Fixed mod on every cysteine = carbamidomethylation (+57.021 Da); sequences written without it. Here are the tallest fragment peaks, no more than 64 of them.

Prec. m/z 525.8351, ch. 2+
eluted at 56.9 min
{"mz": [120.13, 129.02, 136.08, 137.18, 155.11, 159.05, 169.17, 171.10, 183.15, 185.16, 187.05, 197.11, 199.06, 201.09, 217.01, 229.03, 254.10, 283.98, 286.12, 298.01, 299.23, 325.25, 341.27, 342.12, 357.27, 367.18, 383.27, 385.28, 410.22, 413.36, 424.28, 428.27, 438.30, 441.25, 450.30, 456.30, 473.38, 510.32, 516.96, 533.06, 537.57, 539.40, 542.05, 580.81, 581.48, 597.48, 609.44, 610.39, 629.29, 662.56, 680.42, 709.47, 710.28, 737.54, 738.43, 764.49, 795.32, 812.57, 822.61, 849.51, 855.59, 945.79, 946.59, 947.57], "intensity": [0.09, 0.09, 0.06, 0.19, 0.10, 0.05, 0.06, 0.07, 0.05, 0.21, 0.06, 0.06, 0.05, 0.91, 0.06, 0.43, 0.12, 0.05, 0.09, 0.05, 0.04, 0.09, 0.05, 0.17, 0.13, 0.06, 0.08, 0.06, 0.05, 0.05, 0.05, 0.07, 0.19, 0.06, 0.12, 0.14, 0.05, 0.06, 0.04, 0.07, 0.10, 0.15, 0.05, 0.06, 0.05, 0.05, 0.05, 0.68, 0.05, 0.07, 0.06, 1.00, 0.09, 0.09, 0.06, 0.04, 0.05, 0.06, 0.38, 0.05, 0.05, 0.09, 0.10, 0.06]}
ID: DLIVATIAVK(+8.01)
Confidence: high
Not ruled out: -
Calculated monoisotopic mass: 1049.6576 Da
Error: -1.9 ppm
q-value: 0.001
Protein: Bifunctional purine biosynthesis protein ATIC (ATIC, P31939)
Species: Homo sapiens
Observed mass: 1049.656 Da
Order not shown by the fragments: D1-L2
Identified fragments:
y1 155.11
y2 254.10
y3 325.25
y4 438.30
y5 539.40
y6 610.39
y7 709.47
y8 822.61
b2 229.03
b3 342.12
b4 441.25
y1-H2O 137.18
a2 201.09
a4 413.36
precursor-H2O(2+) 516.96
y7 13C 710.28

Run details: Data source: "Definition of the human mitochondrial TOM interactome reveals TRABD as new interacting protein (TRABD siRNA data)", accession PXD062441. Organism(s): Homo sapiens. Recorded for this sample: strain: HEK293 Flp-In T-REx; material: whole cell lysate; medium: SILAC DMEM high glucose with 10% dialyzed FBS; time: 72 h after siRNA transfection; silac mix: TRABD siRNA versus non-targeting siRNA. Protein digestion was performed with trypsin. The instrument in this experiment was Orbitrap Ascend; ions were fragmented by HCD. Fragment m/z values are accurate only to about 0.5.